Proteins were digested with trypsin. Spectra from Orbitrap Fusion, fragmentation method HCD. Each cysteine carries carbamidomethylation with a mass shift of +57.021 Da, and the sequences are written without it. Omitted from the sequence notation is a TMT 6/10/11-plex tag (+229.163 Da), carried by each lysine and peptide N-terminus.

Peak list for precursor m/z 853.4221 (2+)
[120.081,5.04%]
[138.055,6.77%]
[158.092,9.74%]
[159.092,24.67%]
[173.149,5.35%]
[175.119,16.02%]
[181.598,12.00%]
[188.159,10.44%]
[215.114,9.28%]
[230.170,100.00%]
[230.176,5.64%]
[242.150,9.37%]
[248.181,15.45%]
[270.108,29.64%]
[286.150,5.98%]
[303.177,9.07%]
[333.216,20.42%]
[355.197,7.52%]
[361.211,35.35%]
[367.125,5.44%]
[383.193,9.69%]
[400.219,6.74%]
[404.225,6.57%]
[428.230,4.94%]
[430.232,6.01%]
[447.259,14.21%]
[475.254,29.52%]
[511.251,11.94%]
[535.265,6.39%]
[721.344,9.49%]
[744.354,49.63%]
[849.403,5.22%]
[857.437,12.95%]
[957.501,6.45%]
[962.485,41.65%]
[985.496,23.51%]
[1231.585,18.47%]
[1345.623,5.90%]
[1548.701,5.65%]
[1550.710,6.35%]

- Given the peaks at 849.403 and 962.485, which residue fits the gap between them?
  Gap 113.082: leucine or isoleucine (L/I), residue mass 113.084.

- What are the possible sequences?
  MNPGDLQWMTAGR [0.99]

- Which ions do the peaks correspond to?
  230.170 = whole tag, 744.354 = b(5), 962.485 = y(8), 361.211 = b(1), 270.108 = internal PGD, 475.254 = b(2), 159.092 = W immonium, 985.496 = b(7), 333.216 = a(1), 1231.585 = y(11), 175.119 = y(1), 447.259 = a(2), 857.437 = b(6), 511.251 = internal PGDLQ, 158.092 = y(1)-17, 383.193 = internal PGDL, 721.344 = y(6), 242.150 = internal LQ, 215.114 = y(2)-17, 303.177 = y(3), 404.225 = y(4), 957.501 = a(7), 535.265 = y(5), 286.150 = y(3)-17, 1345.623 = y(12), 849.403 = y(7), 428.230 = internal LQW

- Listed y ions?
  y1, y3, y4, y5, y6, y7, y8, y11 and y12.